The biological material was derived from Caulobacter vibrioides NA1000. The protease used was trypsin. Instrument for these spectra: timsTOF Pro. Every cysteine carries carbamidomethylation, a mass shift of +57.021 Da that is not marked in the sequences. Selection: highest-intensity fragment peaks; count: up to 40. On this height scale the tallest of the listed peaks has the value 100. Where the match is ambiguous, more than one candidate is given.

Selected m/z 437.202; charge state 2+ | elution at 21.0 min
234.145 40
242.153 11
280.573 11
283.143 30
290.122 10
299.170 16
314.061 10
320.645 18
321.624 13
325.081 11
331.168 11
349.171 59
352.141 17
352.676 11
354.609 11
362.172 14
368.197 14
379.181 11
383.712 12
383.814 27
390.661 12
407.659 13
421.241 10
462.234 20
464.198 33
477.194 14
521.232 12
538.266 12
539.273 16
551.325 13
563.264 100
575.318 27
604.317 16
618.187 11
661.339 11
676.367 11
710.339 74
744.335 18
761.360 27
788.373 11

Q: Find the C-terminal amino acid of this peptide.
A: The residue is lysine (K).

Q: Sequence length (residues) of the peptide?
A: Residue count: 7.

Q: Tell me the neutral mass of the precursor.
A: Result 872.389 Da; calc: (m/z − 1.00728) × 2.

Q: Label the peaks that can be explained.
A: 234.145 is y2; 349.171 is y3; 464.198 is y4; 563.264 is y5; 710.339 is y6; 283.143 is a2; 362.172 is internal FVD; 477.194 is internal FVDD

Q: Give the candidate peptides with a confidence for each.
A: YFVDDSK
Probability correct: 99%
Alternative assignments: nothing close